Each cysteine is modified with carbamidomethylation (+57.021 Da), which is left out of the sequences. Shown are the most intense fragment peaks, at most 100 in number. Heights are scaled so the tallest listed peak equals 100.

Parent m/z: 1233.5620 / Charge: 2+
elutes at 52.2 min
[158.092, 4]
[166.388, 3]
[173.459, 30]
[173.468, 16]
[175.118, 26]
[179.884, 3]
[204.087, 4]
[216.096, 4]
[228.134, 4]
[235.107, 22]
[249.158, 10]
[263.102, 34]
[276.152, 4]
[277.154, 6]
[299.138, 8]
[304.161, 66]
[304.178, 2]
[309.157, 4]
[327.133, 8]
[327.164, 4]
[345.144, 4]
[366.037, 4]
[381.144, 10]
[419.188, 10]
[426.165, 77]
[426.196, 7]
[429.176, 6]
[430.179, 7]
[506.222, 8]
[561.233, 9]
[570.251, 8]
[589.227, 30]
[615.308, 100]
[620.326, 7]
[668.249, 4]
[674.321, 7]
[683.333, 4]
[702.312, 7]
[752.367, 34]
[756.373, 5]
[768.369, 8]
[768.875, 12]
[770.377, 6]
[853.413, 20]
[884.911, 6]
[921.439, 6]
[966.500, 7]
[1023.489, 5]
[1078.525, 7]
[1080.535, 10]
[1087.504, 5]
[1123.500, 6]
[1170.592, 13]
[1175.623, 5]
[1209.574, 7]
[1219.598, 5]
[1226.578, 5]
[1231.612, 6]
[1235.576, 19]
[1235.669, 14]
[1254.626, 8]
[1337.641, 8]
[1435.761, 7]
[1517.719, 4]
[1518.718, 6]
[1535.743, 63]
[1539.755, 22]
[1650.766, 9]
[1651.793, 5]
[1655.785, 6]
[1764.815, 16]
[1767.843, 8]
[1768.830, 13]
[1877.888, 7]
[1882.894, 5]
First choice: DFYYINDPTQENLTHPVDER
Assignment confidence: 99%
Alternative assignments: none
Chemical formula: C109H156N28O38
Calculated monoisotopic mass: 2465.1135 Da
Error: -1.7 ppm
Cleavages seen: 16 of 19
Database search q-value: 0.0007
Neutral mass: 2465.109 Da
Peak identities: y1-NH3 (158.092), y1 (175.118), internal IN (228.134), a2 (235.107), internal YI-CO (249.158), b2 (263.102), internal YI (277.154), internal YY-CO (299.138), y2 (304.161), internal PTQ-H2O (309.157), internal YY (327.133), internal PTQ (327.164), y3 (419.188), b3 (426.165), internal YIND (506.222), a4 (561.233), internal PTQEN (570.251), b4 (589.227), y5 (615.308), a5 (674.321), internal PTQENL (683.333), b5 (702.312), y6 (752.367), y13^2+ (768.369), y13^2+ isotope (768.875), y7 (853.413), y8 (966.500), y9 (1080.535), y10 (1209.574), y11 (1337.641), y13-H2O (1517.719), y13-NH3 (1518.718), y13 (1535.743), y14 (1650.766), y15 (1764.815), y16 (1877.888)

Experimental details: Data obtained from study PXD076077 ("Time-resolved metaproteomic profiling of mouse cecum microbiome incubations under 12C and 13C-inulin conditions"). Protease: trypsin. Fragmentation by HCD; spectra measured on Orbitrap Fusion.